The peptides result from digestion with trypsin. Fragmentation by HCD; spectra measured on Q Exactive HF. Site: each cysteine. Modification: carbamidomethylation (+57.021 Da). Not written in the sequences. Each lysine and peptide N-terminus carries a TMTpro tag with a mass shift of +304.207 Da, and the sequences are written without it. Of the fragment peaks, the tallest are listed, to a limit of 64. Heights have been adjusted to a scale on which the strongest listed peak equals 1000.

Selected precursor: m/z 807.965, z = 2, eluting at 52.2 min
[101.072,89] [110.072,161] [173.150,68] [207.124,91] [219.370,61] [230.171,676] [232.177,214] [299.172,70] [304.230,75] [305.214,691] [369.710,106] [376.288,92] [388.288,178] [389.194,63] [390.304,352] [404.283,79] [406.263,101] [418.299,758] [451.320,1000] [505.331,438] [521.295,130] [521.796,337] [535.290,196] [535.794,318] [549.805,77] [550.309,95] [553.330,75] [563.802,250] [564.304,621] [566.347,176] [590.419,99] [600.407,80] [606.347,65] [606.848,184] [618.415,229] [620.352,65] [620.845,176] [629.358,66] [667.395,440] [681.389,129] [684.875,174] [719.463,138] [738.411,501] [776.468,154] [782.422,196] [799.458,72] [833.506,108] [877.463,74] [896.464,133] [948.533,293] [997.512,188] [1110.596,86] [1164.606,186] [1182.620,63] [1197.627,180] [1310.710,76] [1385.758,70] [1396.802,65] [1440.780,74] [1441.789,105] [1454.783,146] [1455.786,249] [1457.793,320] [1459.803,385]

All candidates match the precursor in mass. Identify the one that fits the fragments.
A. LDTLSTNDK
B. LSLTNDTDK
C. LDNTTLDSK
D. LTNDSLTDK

B fits best.

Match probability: 99%
Fragment assignments:
451.32: y(1)
566.35: y(2)
667.40: y(3)
782.42: y(4)
896.46: y(5)
997.51: y(6)
1110.60: y(7)
1197.63: y(8)
418.30: b(1)
505.33: b(2)
618.42: b(3)
719.46: b(4)
833.51: b(5)
948.53: b(6)
1164.61: b(8)
600.41: b(3)-H2O
390.30: a(1)
590.42: a(3)
799.46: p-NH3++
305.21: intact tag